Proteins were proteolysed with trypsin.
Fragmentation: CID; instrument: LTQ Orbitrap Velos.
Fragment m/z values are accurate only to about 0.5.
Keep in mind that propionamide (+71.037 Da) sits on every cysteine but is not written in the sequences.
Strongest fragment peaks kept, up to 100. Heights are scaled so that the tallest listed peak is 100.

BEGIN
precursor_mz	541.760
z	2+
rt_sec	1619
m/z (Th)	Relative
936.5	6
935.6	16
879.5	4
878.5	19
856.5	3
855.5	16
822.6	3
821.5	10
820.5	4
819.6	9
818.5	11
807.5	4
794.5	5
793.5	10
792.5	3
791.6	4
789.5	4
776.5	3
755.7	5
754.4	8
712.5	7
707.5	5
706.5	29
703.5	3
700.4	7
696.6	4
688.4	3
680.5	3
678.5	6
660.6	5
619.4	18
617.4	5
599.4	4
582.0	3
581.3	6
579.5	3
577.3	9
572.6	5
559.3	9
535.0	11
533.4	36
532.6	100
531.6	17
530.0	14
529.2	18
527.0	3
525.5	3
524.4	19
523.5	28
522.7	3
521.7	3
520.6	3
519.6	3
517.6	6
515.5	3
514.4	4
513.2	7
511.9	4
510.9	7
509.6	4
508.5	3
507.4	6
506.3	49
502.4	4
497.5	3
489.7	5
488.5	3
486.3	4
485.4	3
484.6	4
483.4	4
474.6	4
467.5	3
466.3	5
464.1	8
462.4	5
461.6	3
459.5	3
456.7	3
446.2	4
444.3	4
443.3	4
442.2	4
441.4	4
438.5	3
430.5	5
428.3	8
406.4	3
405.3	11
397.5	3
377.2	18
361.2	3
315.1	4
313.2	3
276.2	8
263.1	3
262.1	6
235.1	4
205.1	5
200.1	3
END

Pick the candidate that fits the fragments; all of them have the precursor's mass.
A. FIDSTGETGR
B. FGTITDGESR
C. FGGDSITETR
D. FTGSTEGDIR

Answer: C

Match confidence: 0.99
Explained peaks:
205.1 → b2
262.1 → b3
276.2 → y2
377.2 → b4
405.3 → y3
406.4 → y3 isotope
446.2 → b5-H2O
506.3 → y4
507.4 → y4 isotope
532.6 → prec-H2O++
559.3 → b6-H2O
577.3 → b6
619.4 → y5
688.4 → y6-H2O
706.5 → y6
707.5 → y6 isotope
789.5 → b8-H2O
807.5 → b8
821.5 → y7
822.6 → y7 isotope
878.5 → y8
879.5 → y8 isotope
935.6 → y9
936.5 → y9 isotope